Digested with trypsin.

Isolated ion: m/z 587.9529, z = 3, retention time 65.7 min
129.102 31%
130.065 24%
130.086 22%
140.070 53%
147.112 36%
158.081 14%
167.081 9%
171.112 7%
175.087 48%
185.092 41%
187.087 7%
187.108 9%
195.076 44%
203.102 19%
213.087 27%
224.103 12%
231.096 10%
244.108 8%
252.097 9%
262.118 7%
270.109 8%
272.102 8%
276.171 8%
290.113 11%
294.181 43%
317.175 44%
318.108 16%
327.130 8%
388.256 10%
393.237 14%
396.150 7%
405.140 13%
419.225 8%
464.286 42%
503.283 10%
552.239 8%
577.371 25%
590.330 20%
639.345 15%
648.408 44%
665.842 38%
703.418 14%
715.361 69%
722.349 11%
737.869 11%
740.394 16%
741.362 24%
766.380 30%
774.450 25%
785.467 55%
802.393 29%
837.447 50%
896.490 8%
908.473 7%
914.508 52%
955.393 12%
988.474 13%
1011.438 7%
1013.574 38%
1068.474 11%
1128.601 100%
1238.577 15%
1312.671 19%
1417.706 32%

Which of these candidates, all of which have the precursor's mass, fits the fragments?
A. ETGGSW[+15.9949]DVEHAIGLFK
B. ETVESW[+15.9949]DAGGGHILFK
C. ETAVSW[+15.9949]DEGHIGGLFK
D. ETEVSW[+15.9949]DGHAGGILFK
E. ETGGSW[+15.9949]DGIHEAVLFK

Choose A, ETGGSW[+15.9949]DVEHAIGLFK. Looking at matched b and y ions, we get 15 for A, 4 for B, 5 for C, 5 for D and 10 for E.

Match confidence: fairly high, 90%
Peaks accounted for:
| m/z | ion |
|---|---|
| 147.112 | y1 |
| 294.181 | y2 |
| 464.286 | y4 |
| 577.371 | y5 |
| 648.408 | y6 |
| 785.467 | y7 |
| 393.237 | y7^2 |
| 914.508 | y8 |
| 1013.574 | y9 |
| 1128.601 | y10 |
| 665.842 | y11^2 |
| 1417.706 | y12 |
| 737.869 | y13^2 |
| 766.380 | y14^2 |
| 231.096 | b2 |
| 129.102 | y1-H2O |
| 130.086 | y1-NH3 |
| 276.171 | y2-H2O |
| 896.490 | y8-H2O |
| 1312.671 | y11-H2O |
| 213.087 | b2-H2O |
| 270.109 | b3-H2O |
| 327.130 | b4-H2O |
| 203.102 | a2 |
| 171.112 | IG internal |
| 262.118 | SW[+15.9949]-CO internal |
| 272.102 | SW[+15.9949]-H2O internal |
| 290.113 | SW[+15.9949] internal |
| 318.108 | W[+15.9949]D internal |
| 405.140 | SW[+15.9949]D internal |